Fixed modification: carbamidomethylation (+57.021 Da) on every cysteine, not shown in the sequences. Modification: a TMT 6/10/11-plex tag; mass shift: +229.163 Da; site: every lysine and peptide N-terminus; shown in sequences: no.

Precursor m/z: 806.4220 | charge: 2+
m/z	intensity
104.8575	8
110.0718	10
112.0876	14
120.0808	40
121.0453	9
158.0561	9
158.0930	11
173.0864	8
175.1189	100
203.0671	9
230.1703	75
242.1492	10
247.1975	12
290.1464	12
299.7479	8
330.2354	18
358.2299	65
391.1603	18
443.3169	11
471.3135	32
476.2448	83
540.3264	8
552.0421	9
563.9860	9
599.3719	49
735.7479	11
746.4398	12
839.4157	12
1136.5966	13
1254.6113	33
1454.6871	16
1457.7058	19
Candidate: QLQFFQDVSDR 99%
Mods: only the fixed ones; Calculated monoisotopic mass: 1610.8256 Da; Error: +2.4 ppm; Explained intensity: 80%; Backbone bonds with an ion: 7 of 10; Source protein: Serine/threonine-protein kinase/endoribonuclease IRE1 (ERN1, O75460); Residues: 838-848; Order taken from the database: F5-D7, V8-S9
Matched peaks:
- 112.0876: imm(R-NH3)
- 120.0808: imm(F)
- 158.0930: y(1)-NH3
- 175.1189: y(1)
- 203.0671: int. SD
- 230.1703: tag ion
- 242.1492: int. LQ
- 290.1464: y(2)
- 330.2354: a(1)
- 358.2299: b(1)
- 391.1603: int. FQD
- 443.3169: a(2)
- 471.3135: b(2)
- 476.2448: y(4)
- 599.3719: b(3)
- 746.4398: b(4)
- 1136.5966: b(7)
- 1254.6113: y(10)

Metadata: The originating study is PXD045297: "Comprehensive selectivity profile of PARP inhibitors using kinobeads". Material from Homo sapiens was analysed. Experimental condition: material: lysate mix of HEK293, K-562, HepG2 cells and placenta; method: kinobeads pull-down, TMT labelled. The proteins were cleaved with trypsin.